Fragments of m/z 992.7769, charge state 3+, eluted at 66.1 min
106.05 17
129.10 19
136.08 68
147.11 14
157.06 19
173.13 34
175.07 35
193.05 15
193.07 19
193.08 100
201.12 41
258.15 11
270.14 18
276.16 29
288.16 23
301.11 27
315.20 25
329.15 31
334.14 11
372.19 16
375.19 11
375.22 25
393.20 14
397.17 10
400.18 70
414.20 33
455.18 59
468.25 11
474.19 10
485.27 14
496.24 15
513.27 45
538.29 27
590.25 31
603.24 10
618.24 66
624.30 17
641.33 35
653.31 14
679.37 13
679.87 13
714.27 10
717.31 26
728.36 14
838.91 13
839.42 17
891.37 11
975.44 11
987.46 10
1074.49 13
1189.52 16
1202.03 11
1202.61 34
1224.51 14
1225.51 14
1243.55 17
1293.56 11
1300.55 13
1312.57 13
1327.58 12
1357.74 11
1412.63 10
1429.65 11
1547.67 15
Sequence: VDNALQSGNSQESVTEQDSKDSTYSLSS [90%]
Elemental formula: C119H190N34O55; Error: -0.9 ppm; Bonds covered: 13 of 27; Precursor neutral mass: 2975.309 Da
Ions assigned:
mz,ion
106.05,y1
193.08,y2
393.20,y4
987.46,y9
1074.49,y10
1189.52,y11
1547.67,y14
329.15,b3
400.18,b4
513.27,b5
641.33,b6
728.36,b7
1243.55,b12
1429.65,b14
175.07,y2-18
288.16,y3-18
375.19,y4-18
1300.55,y12-17
496.24,b5-17
624.30,b6-17
1312.57,b13-18
1412.63,b14-17
1202.03,b23-18(2+)
372.19,a4
485.27,a5
173.13,int. VT-28
201.12,int. VT
301.11,int. DNA
414.20,int. DNAL
136.08,immonium Y

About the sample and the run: The sample was sourced from Homo sapiens. Experimental condition: material: saliva; clinical group: healthy; fraction: 7. The method of fragmentation was HCD.